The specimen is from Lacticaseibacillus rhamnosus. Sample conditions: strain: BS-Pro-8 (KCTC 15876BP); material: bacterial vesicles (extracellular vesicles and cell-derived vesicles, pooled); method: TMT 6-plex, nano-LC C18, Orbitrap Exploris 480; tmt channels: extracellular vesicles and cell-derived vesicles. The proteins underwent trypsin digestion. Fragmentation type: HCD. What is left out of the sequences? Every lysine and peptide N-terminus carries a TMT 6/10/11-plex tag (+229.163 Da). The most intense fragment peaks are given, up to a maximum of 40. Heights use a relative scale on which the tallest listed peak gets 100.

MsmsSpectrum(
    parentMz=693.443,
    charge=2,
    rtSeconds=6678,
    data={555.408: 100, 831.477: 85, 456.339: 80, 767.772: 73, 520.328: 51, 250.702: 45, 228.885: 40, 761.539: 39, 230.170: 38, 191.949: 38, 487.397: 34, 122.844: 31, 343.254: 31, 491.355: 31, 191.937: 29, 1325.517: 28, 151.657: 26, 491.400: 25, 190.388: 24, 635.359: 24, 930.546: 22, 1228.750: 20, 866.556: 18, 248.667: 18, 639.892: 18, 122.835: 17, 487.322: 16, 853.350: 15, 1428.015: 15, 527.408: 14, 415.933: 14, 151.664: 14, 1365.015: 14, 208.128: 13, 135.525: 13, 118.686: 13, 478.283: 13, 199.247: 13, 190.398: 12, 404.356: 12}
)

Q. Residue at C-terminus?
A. The residue is lysine (K).

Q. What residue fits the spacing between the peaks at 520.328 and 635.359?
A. That is a gap of 115.031, so it matches aspartate (D) (residue mass 115.027).

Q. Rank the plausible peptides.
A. LLVPVDGSK
Confidence in the match: 0.98

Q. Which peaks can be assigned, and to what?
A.
ion	m/z
y(3)	520.328
y(4)	635.359
y(6)	831.477
y(7)	930.546
b(1)	343.254
b(2)	456.339
b(3)	555.408
b(6)	866.556
a(3)	527.408
tag ion	230.170

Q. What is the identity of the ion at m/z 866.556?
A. m/z 866.556 is assigned as b(6), that is, the first 6 residues (LLVPVD), charge 1+.

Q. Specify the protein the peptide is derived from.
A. Universal stress protein (BWR10_10580, A0A0D6U631), residues 8 to 16.

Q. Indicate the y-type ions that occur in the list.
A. y3, y4, y6 and y7.

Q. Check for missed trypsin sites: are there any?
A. The peptide contains none.